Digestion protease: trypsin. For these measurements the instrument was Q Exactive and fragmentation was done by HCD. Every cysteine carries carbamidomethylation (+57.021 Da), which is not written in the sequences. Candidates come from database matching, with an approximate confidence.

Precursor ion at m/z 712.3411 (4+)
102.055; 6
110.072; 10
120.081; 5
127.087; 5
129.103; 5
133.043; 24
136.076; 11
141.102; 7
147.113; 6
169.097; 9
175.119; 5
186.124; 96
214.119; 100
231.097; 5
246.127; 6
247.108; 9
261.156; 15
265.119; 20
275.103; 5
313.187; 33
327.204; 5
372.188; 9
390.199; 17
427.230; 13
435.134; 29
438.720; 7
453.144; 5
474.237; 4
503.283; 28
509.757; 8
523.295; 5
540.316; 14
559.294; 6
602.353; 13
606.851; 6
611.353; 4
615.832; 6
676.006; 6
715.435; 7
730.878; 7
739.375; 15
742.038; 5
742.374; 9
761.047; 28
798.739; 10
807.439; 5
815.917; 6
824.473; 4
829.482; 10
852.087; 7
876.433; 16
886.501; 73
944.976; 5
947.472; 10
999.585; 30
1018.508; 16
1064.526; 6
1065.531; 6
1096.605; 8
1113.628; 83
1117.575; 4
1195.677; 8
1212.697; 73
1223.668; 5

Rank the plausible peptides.
- EYCLGPTHEEAVTELVAAHSNLSYR (prob. 99%)

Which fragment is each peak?
102.055: a1
110.072: immonium H
133.043: immonium C(cam)
136.076: immonium Y
175.119: y1
265.119: a2
275.103: b2-H2O
435.134: b3-H2O
438.720: y7^2
453.144: b3
474.237: y8^2
509.757: y9^2
559.294: y10^2
615.832: y11^2
676.006: y18^3
730.878: y13^2
739.375: y6
742.038: y20^3
742.374: y20^3+i
761.047: y21^3
798.739: y22^3
852.087: y23^3
876.433: y7
944.976: y17^2
947.472: y8
1018.508: y9
1117.575: y10

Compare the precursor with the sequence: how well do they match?
The m/z should be 712.3408 in theory, so the error is +0.4 ppm.

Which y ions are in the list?
y1, y6, y7, y8, y9, y10, y11, y13, y17, y18, y20, y21, y22 and y23.